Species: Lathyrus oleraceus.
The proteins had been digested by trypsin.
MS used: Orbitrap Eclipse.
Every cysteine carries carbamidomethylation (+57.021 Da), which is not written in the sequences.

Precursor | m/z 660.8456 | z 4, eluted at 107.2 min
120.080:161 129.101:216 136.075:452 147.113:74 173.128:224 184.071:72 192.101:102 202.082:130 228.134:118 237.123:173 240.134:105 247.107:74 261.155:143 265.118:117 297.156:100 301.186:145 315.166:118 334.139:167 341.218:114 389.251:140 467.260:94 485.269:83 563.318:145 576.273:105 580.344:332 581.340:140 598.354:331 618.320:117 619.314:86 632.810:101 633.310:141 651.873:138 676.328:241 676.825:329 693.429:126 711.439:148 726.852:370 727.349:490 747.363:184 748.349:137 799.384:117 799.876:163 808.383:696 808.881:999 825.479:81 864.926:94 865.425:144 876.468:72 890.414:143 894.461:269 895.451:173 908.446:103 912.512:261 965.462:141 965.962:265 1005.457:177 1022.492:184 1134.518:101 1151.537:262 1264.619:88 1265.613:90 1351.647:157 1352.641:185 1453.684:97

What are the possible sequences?
EKLNLINSIYTSLEQFENDKNK (prob. 99%)

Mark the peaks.
- y1, 147.113
- y2, 261.155
- y3, 389.251
- y5, 618.320
- y6, 747.363
- y8, 1022.492
- y9, 1151.537
- y9++, 576.273
- y10, 1264.619
- y10++, 632.810
- y11, 1351.647
- y11++, 676.328
- y12++, 726.852
- y13++, 808.383
- y14++, 864.926
- y15++, 908.446
- y16++, 965.462
- b4, 485.269
- b5, 598.354
- b6, 711.439
- b7, 825.479
- b8, 912.512
- y1-H2O, 129.101
- y8-NH3, 1005.457
- y13-H2O++, 799.384
- y13-NH3++, 799.876
- b2-H2O, 240.134
- b4-H2O, 467.260
- b5-H2O, 580.344
- b6-H2O, 693.429
- internal NS-H2O, 184.071
- internal NS, 202.082
- internal LN, 228.134
- internal YT-CO, 237.123
- internal YT-H2O, 247.107
- internal YT, 265.118
- internal INS-H2O, 297.156
- internal INS, 315.166
- internal LNL, 341.218
- imm F, 120.080
- imm Y, 136.075
- y10++ isotope, 633.310
- y11++ isotope, 676.825
- y12++ isotope, 727.349
- y13++ isotope, 808.881
- y14++ isotope, 865.425
- y16++ isotope, 965.962
- y10 isotope, 1265.613
- y11 isotope, 1352.641

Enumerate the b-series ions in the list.
b4, b5, b6, b7 and b8.